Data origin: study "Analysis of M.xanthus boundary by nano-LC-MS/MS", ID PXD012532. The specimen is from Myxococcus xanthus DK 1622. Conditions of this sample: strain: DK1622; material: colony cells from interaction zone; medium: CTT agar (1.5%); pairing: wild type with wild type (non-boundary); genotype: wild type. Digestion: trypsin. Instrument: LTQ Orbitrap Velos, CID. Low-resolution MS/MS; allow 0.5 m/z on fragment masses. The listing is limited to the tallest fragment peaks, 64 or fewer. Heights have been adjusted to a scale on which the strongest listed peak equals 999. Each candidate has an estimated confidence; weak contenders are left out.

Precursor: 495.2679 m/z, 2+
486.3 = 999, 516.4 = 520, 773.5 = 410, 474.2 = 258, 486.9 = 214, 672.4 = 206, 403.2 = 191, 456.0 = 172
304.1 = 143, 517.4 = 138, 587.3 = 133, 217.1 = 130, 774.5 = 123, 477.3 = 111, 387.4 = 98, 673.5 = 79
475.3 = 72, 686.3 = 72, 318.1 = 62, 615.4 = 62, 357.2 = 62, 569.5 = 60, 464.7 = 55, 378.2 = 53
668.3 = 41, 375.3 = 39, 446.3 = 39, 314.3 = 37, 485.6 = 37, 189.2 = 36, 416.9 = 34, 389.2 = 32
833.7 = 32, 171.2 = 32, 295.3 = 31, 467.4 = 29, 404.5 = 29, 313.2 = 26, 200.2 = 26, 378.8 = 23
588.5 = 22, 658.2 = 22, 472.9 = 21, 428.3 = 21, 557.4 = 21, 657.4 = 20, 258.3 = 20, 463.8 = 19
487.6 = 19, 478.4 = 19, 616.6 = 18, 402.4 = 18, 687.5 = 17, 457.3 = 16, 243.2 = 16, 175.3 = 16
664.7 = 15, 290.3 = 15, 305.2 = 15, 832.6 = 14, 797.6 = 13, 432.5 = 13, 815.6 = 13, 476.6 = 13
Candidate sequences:
* TDTGVLVER (confidence 99%)
Elemental formula: C41H72N12O16
Mass error: +2.3 ppm
Explained intensity: 73%
Backbone bonds with an ion: 6 of 8
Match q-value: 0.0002
Protein: Outer membrane efflux protein domain protein (MXAN_6487, Q1CYB4)
Position in protein: 237-245
Measured neutral mass: 988.521 Da
Residues whose order the peaks leave open: T1-D2, E8-R9
What each peak is: 304.1: y(2)+ +ER, 403.2: y(3)+ +V, 516.4: y(4)+ +L, 615.4: y(5)+ +V, 672.4: y(6)+ +G, 773.5: y(7)+ +T, 387.4: y(7)++, 217.1: b(2)+ +TD, 318.1: b(3)+ +T, 474.2: b(5)+ +GV, 587.3: b(6)+ +L, 686.3: b(7)+ +V, 357.2: b(4)-H2O+, 668.3: b(7)-H2O+, 189.2: a(2)+, 486.3: precursor-H2O++, 475.3: b(5)+ 13C, 517.4: y(4)+ 13C, 588.5: b(6)+ 13C, 616.6: y(5)+ 13C, 673.5: y(6)+ 13C, 687.5: b(7)+ 13C, 774.5: y(7)+ 13C